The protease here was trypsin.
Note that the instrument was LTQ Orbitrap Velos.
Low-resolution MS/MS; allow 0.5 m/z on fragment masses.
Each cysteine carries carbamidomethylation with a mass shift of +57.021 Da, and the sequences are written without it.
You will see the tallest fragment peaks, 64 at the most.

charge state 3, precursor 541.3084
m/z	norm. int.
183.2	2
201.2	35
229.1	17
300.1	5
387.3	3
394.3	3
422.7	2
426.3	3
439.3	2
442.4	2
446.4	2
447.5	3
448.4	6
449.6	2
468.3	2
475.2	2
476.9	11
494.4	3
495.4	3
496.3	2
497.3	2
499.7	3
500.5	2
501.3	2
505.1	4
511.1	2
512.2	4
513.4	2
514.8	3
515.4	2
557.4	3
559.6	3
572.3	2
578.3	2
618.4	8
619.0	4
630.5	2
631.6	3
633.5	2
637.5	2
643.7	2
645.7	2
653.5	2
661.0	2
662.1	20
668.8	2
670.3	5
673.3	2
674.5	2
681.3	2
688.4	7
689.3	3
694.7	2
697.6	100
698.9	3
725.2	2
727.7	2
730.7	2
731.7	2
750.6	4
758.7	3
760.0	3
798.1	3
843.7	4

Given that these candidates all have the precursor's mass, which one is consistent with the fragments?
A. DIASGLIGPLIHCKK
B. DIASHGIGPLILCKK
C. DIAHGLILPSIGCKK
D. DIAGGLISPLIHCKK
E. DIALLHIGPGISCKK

Answer: A
Matched b and y ion counts: 14 for A, 9 for B, 6 for C, 10 for D and 6 for E.

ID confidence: very strong
Fragment assignments: 201.2 (a2) | 229.1 (b2) | 300.1 (b3) | 387.3 (b4) | 476.9 (y8++) | 557.4 (b6) | 572.3 (y4) | 618.4 (y11++) | 662.1 (y12++) | 670.3 (b7) | 697.6 (y13++)